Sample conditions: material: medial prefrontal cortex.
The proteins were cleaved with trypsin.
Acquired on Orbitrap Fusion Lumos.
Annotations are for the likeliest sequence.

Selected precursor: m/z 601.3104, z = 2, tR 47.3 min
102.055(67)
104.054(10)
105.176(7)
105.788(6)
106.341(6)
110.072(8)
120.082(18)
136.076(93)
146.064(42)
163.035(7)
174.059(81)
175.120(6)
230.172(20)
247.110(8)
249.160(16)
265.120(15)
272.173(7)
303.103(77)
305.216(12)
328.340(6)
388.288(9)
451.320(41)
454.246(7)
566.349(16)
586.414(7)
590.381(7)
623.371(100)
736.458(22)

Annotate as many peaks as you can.
102.055: Imm-E
104.054: Imm-M
136.076: Imm-Y
146.064: a1
174.059: b1
303.103: b2
305.216: whole tag
451.320: y1
566.349: y2
623.371: y3
736.458: y4

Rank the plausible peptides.
[+42.0106]-MEYLGDK[+304.2071] - firm, 99%

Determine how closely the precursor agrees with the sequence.
Taking 601.3083 as the calculated m/z, the error equals +3.4 ppm.

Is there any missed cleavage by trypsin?
Zero.